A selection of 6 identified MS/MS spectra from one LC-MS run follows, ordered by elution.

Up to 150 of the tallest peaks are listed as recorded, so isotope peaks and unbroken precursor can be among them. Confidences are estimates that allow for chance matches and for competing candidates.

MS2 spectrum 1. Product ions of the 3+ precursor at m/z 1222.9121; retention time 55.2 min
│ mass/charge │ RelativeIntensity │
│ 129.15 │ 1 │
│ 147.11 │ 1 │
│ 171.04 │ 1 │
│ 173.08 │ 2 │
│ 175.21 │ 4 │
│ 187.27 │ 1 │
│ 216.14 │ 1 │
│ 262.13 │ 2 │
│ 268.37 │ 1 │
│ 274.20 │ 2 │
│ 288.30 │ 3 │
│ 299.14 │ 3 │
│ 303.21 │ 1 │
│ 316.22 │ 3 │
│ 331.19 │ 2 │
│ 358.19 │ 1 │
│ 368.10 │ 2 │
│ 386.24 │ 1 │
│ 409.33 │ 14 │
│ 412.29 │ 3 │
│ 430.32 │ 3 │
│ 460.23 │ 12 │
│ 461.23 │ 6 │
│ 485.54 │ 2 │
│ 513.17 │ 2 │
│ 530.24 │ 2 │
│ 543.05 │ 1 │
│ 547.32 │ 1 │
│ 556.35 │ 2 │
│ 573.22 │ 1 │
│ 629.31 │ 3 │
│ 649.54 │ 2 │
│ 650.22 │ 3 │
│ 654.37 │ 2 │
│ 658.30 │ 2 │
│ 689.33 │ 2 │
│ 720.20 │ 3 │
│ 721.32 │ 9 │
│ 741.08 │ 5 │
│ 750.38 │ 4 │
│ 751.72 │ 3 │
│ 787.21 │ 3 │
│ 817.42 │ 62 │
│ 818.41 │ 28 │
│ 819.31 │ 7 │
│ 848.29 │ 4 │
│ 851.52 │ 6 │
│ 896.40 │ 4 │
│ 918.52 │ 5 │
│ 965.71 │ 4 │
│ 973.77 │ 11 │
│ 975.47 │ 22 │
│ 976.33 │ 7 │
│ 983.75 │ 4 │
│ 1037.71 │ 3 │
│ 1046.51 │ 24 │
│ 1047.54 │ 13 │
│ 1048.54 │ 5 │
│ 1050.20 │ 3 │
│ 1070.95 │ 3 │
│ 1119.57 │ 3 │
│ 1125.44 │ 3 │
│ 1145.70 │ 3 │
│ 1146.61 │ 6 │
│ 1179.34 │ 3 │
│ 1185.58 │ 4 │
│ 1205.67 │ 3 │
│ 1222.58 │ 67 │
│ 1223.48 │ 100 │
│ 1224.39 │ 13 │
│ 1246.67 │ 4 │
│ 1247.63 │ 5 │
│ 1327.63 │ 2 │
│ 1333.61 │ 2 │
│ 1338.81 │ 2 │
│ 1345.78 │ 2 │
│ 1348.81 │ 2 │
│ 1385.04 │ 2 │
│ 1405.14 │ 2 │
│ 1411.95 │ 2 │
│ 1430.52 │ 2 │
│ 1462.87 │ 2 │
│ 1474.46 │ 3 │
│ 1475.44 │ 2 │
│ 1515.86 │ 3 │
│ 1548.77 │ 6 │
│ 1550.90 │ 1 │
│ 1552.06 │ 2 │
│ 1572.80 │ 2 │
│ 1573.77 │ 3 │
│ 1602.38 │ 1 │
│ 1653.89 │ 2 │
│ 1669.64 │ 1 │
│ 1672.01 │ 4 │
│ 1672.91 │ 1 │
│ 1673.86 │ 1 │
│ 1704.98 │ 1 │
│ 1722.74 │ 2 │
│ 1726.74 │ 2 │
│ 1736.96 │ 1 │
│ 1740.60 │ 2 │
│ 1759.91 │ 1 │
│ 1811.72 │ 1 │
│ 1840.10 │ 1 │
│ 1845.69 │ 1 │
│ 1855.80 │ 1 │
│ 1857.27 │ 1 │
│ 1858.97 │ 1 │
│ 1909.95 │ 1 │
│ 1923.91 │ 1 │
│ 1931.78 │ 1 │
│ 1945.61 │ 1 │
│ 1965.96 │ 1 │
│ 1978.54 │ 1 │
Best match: KTSTECASSTENSFVVSSSSVSNTTVAGTPPYPTSR (highly likely, 90%)
Assignments: y_1 = 175.21, y_2 = 262.13, b_5++ = 274.20, b_3-H2O = 299.14, y_7++ = 409.33, y_4 = 460.23, b_5-NH3 = 530.24, b_5 = 547.32, b_6 = 650.22, b_7 = 721.32, y_7 = 817.42, y_7 13C = 818.41, y_8 = 918.52, y_9 = 975.47, y_9 13C = 976.33, y_10 = 1046.51, y_10 13C = 1047.54, b_11 = 1125.44, y_11 = 1145.70, y_12 = 1246.67, y_15 = 1548.77, b_15 = 1572.80, b_15 13C = 1573.77

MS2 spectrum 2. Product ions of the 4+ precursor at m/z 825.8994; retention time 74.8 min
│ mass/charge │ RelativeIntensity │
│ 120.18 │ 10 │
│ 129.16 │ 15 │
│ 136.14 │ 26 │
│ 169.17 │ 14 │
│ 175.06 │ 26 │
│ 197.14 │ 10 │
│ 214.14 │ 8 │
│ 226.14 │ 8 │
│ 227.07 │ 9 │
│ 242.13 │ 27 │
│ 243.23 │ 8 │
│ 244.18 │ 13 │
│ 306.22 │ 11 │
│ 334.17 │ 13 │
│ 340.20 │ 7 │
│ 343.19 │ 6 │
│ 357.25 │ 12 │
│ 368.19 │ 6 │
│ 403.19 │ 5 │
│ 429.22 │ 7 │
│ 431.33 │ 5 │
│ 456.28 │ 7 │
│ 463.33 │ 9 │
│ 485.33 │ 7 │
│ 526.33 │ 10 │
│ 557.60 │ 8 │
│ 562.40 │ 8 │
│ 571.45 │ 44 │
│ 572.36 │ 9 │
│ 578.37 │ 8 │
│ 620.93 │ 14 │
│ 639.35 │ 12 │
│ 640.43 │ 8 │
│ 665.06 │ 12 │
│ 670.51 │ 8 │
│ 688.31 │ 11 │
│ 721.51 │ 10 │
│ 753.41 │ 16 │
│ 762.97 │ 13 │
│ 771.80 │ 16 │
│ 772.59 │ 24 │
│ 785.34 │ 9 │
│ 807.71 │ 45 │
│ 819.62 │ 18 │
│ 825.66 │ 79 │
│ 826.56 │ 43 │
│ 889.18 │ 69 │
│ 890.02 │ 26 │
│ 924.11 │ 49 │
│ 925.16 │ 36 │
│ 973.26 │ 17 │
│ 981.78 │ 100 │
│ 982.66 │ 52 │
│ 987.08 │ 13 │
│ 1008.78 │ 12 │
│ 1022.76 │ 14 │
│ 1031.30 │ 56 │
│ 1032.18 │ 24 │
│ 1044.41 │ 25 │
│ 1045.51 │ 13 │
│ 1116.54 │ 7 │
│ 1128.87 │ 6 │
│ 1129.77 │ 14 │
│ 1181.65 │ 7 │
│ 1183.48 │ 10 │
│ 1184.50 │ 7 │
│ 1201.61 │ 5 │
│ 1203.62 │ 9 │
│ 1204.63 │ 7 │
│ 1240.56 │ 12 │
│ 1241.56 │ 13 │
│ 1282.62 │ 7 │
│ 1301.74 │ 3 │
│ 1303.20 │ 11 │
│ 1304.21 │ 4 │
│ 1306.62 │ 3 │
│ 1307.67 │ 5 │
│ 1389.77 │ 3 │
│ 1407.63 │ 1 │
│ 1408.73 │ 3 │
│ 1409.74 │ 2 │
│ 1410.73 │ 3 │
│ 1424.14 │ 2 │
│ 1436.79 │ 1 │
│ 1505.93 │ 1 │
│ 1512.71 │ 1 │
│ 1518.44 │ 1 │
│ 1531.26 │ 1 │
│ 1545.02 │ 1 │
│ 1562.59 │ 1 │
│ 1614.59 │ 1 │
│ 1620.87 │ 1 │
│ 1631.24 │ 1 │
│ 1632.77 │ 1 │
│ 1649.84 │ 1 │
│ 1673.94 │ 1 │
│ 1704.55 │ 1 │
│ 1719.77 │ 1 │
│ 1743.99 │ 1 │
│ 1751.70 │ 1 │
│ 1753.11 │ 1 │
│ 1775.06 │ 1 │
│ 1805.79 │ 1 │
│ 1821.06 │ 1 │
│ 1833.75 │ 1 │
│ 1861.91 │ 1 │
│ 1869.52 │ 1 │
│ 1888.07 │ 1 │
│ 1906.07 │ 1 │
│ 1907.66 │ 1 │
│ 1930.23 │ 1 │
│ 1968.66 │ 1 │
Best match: LQDPKDDECPVVNAYATLIENDSNPEVRR (highly likely, 90%)
Assignments: immonium Y = 136.14, y_1 = 175.06, a_2 = 214.14, b_2 = 242.13, b_3 = 357.25, y_7++ = 429.22, b_10++ = 571.45, b_11++ = 620.93, y_5-NH3 = 639.35, y_11++ = 665.06, b_12++ = 670.51, y_12++ = 721.51, y_6-NH3 or y_20+++ = 753.41, b_14++ = 762.97, y_13++ = 771.80, y_14++ = 807.71, y_15++ = 889.18, y_16++ = 924.11, y_17++ = 981.78, b_18++ = 987.08, y_18++ = 1031.30, b_9 = 1044.41, b_9 13C = 1045.51, y_20++ = 1128.87, b_11 = 1240.56, y_25++ = 1424.14

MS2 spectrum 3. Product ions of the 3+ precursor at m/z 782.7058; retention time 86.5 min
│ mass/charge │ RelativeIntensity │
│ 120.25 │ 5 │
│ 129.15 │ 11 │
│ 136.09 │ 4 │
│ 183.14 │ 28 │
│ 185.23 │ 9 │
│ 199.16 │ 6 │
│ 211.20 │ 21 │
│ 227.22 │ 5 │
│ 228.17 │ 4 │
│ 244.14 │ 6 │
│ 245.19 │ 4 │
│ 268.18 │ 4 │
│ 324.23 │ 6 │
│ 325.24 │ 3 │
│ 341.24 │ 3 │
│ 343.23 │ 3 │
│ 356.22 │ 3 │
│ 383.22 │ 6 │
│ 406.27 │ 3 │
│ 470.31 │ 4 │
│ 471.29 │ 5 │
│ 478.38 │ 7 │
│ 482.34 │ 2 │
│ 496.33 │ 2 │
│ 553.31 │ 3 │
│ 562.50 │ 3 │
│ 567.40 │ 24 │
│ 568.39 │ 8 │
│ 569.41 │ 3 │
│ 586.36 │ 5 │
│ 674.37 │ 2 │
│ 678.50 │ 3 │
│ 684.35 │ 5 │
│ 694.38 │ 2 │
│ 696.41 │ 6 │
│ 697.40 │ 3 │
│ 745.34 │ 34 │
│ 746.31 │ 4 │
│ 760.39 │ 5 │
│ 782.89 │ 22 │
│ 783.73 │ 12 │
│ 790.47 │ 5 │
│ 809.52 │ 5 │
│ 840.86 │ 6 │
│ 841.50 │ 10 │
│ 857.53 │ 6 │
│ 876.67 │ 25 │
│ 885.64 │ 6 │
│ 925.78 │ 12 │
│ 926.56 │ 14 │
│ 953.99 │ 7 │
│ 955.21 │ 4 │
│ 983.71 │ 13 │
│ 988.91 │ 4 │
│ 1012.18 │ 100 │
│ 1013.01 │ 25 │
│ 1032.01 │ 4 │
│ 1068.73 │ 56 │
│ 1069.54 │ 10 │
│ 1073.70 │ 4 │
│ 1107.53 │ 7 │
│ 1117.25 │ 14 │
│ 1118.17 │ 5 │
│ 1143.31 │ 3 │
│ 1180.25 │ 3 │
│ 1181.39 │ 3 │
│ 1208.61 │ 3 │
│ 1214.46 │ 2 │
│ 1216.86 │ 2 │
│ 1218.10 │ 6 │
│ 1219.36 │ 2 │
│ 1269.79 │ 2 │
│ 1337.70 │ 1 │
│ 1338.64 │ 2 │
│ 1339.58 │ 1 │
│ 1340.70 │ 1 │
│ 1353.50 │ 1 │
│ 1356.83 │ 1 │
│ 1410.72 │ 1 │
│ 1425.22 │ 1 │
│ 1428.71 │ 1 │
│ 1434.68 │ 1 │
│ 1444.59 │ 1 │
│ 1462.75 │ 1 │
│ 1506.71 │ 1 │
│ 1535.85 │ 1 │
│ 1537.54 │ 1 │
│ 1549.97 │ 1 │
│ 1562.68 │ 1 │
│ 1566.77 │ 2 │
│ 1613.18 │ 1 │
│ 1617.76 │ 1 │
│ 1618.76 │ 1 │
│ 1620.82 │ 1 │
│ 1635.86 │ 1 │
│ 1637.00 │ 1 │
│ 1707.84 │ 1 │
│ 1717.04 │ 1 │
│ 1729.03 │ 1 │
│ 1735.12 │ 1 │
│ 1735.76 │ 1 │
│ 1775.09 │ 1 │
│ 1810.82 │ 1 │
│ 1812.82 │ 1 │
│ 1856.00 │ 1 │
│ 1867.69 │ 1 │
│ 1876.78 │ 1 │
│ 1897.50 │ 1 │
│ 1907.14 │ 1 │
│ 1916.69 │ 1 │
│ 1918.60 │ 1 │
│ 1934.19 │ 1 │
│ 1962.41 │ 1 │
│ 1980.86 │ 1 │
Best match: LPIGDVATQYFADRDMFCAGR (highly likely, 90%)
Assignments: immonium F = 120.25, immonium Y = 136.09, a_2 = 183.14, b_2 = 211.20, b_3 = 324.23, y_4 = 406.27, b_5 = 496.33, y_5 = 553.31, a_6 = 567.40, y_6 = 684.35, b_13++ = 696.41, y_20+++ = 745.34, y_13++ = 790.47, y_14++ = 840.86, y_15++ = 876.67, y_16++ = 925.78, y_17++ = 983.71, y_18++ = 1012.18, y_19++ = 1068.73, y_20++ = 1117.25

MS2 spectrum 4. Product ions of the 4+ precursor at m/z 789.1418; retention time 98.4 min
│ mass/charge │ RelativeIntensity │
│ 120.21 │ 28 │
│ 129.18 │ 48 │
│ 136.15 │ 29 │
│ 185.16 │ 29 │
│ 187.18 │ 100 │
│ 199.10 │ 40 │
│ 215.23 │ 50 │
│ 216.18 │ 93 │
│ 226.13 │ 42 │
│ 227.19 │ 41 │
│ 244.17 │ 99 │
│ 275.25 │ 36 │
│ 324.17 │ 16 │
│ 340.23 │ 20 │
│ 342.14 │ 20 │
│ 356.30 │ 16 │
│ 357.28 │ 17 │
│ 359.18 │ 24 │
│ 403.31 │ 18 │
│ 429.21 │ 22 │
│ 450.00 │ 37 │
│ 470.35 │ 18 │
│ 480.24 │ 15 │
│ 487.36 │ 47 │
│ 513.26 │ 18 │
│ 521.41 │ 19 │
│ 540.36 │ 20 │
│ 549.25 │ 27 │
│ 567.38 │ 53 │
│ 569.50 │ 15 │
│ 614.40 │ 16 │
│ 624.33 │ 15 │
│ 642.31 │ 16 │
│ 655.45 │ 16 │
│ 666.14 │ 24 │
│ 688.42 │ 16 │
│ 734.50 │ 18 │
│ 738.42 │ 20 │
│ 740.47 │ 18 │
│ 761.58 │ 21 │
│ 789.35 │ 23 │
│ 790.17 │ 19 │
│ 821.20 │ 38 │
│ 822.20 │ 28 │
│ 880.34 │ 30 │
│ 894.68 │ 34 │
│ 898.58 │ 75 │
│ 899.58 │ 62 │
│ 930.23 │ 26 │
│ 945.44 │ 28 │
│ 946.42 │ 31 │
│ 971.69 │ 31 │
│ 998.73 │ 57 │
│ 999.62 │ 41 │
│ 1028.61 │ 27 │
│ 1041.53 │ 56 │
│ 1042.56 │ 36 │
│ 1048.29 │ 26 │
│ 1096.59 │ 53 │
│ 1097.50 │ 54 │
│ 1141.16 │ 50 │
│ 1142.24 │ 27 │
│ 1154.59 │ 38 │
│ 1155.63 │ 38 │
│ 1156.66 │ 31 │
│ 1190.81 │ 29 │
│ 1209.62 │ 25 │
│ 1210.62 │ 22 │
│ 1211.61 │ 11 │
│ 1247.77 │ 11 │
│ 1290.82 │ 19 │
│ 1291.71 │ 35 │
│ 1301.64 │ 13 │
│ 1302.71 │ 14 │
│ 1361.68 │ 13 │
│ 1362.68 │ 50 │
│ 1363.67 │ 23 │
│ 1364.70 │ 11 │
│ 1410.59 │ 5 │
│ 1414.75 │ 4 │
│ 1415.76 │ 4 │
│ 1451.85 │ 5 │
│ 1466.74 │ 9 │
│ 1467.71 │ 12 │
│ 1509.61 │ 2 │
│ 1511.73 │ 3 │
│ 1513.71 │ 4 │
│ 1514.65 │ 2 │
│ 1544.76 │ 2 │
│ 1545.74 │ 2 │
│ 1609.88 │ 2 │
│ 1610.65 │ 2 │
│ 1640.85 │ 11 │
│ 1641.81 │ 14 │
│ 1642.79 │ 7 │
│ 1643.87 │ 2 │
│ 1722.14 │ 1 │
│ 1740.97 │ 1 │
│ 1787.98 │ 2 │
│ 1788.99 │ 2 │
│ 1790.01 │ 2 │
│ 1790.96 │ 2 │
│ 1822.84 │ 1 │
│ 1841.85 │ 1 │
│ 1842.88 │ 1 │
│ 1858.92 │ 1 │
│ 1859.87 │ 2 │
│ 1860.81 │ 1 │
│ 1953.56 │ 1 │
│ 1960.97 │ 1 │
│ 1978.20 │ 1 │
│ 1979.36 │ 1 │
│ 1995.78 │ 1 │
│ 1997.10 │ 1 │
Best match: NEDSQSIVWVHAFPELFLSCLNHPDKK (highly likely, 90%)
Assignments: immonium F = 120.21, y_1-H2O = 129.18, a_2 = 216.18, b_2-H2O = 226.13, b_2 = 244.17, y_2 = 275.25, b_3-NH3 = 342.14, b_3 = 359.18, b_4-NH3 = 429.21, y_4-NH3 = 470.35, y_4 = 487.36, y_9++ = 521.41, y_5 = 624.33, y_17+++ = 666.14, y_6 = 738.42, y_14++ = 821.20, y_15++ = 894.68, y_16++ = 930.23, y_17++ = 998.73, y_9 = 1041.53, y_9 13C = 1042.56, y_18++ or b_18-H2O++ = 1048.29, y_19++ = 1141.16, y_10 = 1154.59, y_20++ = 1190.81, y_22++ = 1290.82, y_11 = 1301.64, y_12 = 1414.75, y_12 13C = 1415.76, b_13 = 1513.71, b_13 13C = 1514.65, y_14 = 1640.85, y_14 13C = 1641.81, y_15 = 1787.98, y_15 13C = 1788.99, y_16 = 1858.92

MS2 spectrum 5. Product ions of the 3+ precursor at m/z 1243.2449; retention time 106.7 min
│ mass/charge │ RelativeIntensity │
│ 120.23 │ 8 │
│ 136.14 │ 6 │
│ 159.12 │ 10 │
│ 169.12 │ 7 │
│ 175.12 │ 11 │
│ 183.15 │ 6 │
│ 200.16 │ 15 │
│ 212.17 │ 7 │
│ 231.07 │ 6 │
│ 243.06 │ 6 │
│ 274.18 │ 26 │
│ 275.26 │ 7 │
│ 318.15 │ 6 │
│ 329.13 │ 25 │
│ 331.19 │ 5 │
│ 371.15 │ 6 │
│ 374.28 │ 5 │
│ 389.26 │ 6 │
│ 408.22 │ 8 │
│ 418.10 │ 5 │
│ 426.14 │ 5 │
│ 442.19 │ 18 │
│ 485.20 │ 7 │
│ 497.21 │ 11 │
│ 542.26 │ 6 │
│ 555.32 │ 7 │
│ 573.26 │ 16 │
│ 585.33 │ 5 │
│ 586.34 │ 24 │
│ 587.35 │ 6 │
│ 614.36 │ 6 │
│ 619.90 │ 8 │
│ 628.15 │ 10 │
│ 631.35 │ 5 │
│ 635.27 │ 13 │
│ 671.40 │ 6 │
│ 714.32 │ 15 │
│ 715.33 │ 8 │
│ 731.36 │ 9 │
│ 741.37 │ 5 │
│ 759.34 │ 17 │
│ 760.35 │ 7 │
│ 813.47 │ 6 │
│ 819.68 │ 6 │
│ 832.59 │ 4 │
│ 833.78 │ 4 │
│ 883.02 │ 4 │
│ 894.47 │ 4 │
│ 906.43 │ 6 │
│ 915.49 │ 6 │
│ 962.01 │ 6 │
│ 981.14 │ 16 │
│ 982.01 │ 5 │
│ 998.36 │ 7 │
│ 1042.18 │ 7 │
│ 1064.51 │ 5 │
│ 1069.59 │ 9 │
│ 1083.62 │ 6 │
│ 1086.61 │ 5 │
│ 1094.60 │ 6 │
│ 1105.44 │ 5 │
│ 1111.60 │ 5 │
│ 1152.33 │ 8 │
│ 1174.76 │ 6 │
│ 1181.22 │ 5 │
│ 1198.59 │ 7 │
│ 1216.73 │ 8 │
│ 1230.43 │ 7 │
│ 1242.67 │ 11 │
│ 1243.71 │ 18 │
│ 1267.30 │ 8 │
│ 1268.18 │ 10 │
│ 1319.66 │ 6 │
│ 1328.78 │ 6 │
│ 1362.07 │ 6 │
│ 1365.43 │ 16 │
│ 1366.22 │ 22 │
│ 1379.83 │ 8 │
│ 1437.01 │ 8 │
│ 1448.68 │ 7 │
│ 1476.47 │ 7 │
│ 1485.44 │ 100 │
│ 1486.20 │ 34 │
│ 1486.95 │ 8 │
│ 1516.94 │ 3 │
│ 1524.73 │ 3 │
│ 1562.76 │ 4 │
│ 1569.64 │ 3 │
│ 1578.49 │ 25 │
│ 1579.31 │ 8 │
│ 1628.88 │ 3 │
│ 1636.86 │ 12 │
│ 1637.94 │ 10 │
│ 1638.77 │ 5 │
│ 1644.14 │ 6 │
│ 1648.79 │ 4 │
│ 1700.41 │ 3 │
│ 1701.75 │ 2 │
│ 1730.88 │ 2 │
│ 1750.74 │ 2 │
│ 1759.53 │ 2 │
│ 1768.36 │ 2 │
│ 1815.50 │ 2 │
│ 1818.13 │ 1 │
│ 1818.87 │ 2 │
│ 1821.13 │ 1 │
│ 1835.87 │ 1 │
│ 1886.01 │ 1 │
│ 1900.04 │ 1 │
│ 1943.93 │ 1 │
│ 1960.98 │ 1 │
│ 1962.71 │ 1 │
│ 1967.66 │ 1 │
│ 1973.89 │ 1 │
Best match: AQELMWPAAPVACSCSPTHVTVYSEYGVDVFDVR (highly likely, 90%)
Assignments: immonium Y = 136.14, immonium W = 159.12, y_1 = 175.12, b_2-NH3 = 183.15, b_2 = 200.16, y_2 = 274.18, y_5++ = 318.15, b_3 = 329.13, y_3-H2O = 371.15, y_3 = 389.26, b_4 = 442.19, b_5-H2O = 555.32, b_5 = 573.26, y_5 = 635.27, a_6 = 731.36, b_6-H2O = 741.37, b_6 = 759.34, b_6 13C = 760.35, y_8 = 906.43, b_9 = 998.36, y_18++ = 1042.18, y_9 = 1069.59, y_10 = 1198.59, y_23++ = 1267.30, y_25++ = 1365.43, y_27++ = 1437.01, y_12 = 1448.68, y_28++ = 1485.44, y_29++ = 1578.49, y_14 = 1648.79, y_31++ = 1700.41

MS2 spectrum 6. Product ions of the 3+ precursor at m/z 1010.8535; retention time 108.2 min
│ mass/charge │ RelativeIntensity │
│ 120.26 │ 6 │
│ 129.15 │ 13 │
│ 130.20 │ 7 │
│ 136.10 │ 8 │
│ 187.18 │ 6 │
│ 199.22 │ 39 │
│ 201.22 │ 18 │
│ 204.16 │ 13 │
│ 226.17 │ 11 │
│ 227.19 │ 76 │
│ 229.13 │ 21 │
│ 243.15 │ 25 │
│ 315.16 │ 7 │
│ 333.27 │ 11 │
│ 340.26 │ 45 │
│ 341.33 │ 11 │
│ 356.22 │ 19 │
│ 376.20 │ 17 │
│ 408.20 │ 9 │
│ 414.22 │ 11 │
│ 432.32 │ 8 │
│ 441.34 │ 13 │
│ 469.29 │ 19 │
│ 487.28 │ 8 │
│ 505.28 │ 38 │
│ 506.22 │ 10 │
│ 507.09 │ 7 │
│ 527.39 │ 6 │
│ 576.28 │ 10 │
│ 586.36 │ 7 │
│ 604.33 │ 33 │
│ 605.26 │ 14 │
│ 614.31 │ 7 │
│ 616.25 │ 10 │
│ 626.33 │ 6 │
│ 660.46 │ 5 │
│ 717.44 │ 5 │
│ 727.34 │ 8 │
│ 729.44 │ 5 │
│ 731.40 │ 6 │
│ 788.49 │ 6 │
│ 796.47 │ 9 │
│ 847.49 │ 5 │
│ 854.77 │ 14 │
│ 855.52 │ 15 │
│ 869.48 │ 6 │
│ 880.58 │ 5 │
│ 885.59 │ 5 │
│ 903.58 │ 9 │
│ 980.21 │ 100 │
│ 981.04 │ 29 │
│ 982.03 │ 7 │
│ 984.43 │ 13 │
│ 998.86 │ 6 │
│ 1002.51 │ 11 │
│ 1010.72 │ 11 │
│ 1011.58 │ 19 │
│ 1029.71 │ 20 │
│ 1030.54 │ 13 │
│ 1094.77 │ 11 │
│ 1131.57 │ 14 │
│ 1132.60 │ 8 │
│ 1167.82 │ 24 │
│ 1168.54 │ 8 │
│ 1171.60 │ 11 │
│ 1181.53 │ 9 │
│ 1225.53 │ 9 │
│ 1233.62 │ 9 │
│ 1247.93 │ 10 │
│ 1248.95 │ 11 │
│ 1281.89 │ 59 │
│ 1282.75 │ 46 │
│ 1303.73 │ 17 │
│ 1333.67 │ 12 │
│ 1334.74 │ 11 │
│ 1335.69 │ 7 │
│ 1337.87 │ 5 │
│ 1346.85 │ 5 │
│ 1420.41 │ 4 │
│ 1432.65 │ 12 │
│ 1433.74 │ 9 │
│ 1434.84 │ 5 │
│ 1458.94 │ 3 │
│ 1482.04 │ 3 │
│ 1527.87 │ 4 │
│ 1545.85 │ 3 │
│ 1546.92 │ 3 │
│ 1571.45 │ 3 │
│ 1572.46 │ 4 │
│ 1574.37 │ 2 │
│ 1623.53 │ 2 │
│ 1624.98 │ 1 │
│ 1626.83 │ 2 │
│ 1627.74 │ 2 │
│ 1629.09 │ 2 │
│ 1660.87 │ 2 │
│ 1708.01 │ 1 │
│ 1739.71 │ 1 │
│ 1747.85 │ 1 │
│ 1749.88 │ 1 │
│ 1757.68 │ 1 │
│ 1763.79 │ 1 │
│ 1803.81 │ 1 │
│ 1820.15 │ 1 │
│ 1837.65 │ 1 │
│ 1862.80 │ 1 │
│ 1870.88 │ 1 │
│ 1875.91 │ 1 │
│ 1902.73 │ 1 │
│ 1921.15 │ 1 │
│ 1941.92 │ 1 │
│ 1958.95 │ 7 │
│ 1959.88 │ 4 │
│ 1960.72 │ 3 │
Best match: LLLEPMFEVPNSDIVCVEVDKEVVEGK (highly likely, 90%)
Assignments: y_1-H2O = 129.15, y_2-NH3 = 187.18, a_2 = 199.22, y_2 = 204.16, b_2 = 227.19, y_3-H2O = 315.16, y_3 = 333.27, b_3 = 340.26, y_4-H2O = 414.22, y_4 = 432.32, a_4 = 441.34, b_4 = 469.29, b_8++ = 487.28, y_6 = 660.46, y_7 = 788.49, y_23+++ = 854.77, y_8 = 903.58, y_18++ = 980.21, y_9 = 1002.51, y_19++ = 1029.71, y_10 = 1131.57, y_10 13C = 1132.60, y_21++ = 1167.82, y_23++ = 1281.89, y_12 = 1333.67, y_12 13C = 1334.74, y_13 = 1432.65, y_13 13C = 1433.74, y_14-H2O = 1527.87, y_14 = 1545.85, y_14 13C = 1546.92, y_15 = 1660.87, y_16 = 1747.85, y_18 = 1958.95, y_18 13C = 1959.88

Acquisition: Sample species: Homo sapiens. The sample: strain: HEK; material: cell lysate; extract: GFP-Trap immunoprecipitation, on-bead trypsin/LysC digest; time: 2 days after transfection. Peptides were produced with trypsin as the protease. MS2 spectra: HCD, acquired on Orbitrap Fusion. Low-resolution MS/MS; allow 0.5 m/z on fragment masses.